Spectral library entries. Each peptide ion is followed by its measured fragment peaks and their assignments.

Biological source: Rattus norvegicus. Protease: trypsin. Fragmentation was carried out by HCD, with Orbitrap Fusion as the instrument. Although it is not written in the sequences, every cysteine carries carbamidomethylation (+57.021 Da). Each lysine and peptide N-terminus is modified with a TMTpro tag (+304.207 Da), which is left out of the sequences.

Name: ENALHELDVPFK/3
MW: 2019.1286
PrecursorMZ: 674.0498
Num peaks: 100
120.081 5 immonium F
141.102 2
159.092 2
169.097 5
169.134 2 int. VP-CO
173.498 9
173.503 2
175.119 3
197.128 3 int. VP
199.108 2
217.134 6
225.123 2
227.103 2
230.170 11
232.177 3
233.180 6
239.114 5 int. HE-CO
249.098 5 int. HE-H2O
251.150 2 int. LH
267.109 14 int. HE
272.172 2
295.104 2
300.192 5
305.214 14 cleaved tag
310.172 2
322.241 2
323.225 3
340.150 3 int. ELD-H2O
348.224 8 y3++
355.161 5
358.161 3 int. ELD
362.182 4 int. LHE-H2O
366.714 2
369.262 5
380.193 5 int. LHE
388.288 7
390.304 2
413.249 3
418.298 2
419.258 2
421.246 16
433.273 3
434.257 9 b1
434.742 3
435.244 58 b5++
451.320 48 y1
453.826 4
467.322 4
467.824 9
485.767 8
495.220 21 int. HELD
499.765 66 b6++
508.341 4
509.867 2
510.368 4
523.864 6
524.366 15
528.792 2
532.342 2
535.305 2
540.323 2
542.310 2
546.357 4
547.299 3 b7-H2O++
548.300 15 b2
556.307 9 b7++
577.382 2
578.825 2
582.399 2
591.342 10 a3
592.822 3
598.388 21 y2
604.815 6 b8-H2O++
608.374 2
608.411 3
609.389 6
613.319 2
613.820 61 b8++
618.335 3
619.337 54 b3
661.383 2
693.425 7
695.441 86 y3
703.424 2
704.426 13 a4
731.418 7
732.421 100 b4
737.517 4
794.509 9 y4
830.483 2
831.488 3
843.404 2
869.479 5 b5
887.589 2
909.536 5 y5
998.521 3 b6
1022.621 3 y6
1066.498 2
1072.515 2
1226.632 4 b8
Reliability: 99%